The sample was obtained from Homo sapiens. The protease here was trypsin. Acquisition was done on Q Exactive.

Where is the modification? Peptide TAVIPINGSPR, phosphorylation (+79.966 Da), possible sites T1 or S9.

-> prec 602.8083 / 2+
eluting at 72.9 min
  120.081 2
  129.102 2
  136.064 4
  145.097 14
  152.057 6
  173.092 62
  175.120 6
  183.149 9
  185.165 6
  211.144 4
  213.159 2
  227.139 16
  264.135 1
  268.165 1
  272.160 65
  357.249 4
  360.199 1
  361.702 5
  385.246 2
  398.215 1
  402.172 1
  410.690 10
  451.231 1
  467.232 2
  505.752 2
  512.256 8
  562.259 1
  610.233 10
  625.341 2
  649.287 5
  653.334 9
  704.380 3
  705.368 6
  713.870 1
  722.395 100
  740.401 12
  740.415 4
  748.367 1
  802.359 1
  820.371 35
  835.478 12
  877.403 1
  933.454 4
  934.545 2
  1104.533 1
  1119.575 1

Ion evidence (b2 at 173.092, b3 at 272.160 and y7 at 820.371) fits S9, not T1. The modified site is S9, giving TAVIPINGS(+79.97)PR.

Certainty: confident
Assignments:
y7-H3PO4: 722.395
b3: 272.160
b2: 173.092
y7: 820.371
a2: 145.097
y5: 610.233
y7²⁺: 410.690
internal IP-CO: 183.149
y5-H3PO4: 512.256
internal VI-CO: 185.165
y1: 175.120
y7-H3PO4²⁺: 361.702
internal IP: 211.144
b9: 933.454
a4: 357.249
y6-H3PO4: 625.341
internal VI: 213.159
b4: 385.246
y8²⁺: 467.232
y9-H3PO4: 934.545
y4-H3PO4: 398.215
y7-H2O: 802.359
y7-NH3²⁺: 402.172